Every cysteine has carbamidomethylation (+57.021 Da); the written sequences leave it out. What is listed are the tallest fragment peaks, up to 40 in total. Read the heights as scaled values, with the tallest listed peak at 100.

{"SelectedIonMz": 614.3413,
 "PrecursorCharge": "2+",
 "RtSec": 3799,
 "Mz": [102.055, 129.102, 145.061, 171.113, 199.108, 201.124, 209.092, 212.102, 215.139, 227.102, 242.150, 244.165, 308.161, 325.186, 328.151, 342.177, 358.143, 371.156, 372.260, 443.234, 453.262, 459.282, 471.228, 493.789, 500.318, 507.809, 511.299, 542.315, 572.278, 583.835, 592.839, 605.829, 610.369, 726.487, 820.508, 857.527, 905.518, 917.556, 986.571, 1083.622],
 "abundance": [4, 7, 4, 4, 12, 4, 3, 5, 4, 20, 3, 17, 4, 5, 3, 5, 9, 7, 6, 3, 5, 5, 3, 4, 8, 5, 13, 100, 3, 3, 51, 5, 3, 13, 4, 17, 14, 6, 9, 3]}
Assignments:
* 244.165 = y2
* 372.260 = y3
* 500.318 = y4
* 726.487 = y6
* 857.527 = y7
* 986.571 = y8
* 493.789 = y8 2+
* 1083.622 = y9
* 542.315 = y9 2+
* 145.061 = b1
* 371.156 = b3
* 129.102 = y1-H2O
* 605.829 = precursor-NH3 2+
* 199.108 = internal PE-CO
* 209.092 = internal PE-H2O
* 227.102 = internal PE
* 242.150 = internal IQ
* 358.143 = internal PEM
* 471.228 = internal PEMI
* 102.055 = immonium E
Matches:
  [+43.0058]-TPEMIIQKPK [0.99]
Mods: carbamylation on the N-terminus
Elemental formula: C54H94N14O16S
Mass error: -1.0 ppm
Matched intensity: 63%
Bond coverage: 7 of 9
Taxon: Homo sapiens
Measured neutral mass: 1226.668 Da
Order not shown by the fragments: P9-K10

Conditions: Sample organism: Homo sapiens. Conditions of this sample: material: cells; strain: 143B.TK- and its rho0 derivative (mixed); method: SILAC labelling, Q Exactive; silac mix: rho0 cells versus parental 143B.TK- cells. The peptides result from digestion with trypsin. Fragmentation technique: HCD.